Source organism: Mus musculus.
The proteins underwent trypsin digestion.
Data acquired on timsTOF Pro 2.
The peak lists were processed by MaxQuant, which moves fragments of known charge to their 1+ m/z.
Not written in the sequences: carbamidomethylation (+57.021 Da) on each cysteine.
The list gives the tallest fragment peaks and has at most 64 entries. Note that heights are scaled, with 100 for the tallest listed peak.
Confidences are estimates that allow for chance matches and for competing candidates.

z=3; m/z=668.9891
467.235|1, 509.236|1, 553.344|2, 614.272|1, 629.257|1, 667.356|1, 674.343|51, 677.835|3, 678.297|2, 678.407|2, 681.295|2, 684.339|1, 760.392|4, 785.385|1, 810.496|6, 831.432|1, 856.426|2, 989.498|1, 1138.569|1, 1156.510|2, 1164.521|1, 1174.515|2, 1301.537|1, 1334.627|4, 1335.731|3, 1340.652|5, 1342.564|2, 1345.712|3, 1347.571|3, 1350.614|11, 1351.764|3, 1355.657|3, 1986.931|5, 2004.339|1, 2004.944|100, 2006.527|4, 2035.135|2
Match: RGTGPGSATACGTASSARPDK, strong
Modified residues: only the fixed ones | Calculated monoisotopic mass: 2003.9443 Da | Explained intensity: 48% | Protein match: Microtubule cross-linking factor 2 (Mtcl2, E1U8D0) | Stretches of unproven order: R1-A8, G12-T13, S15-K21
Peak identities: precursor+ (2004.944) | y7+ (760.392) | b10+ (856.426) | b13-H2O+ (1156.510) | b13+ (1174.515) | y8+ (831.432) | y10+ (989.498) | b14-H2O++ (614.272) | b8+ (684.339) | b9+ (785.385)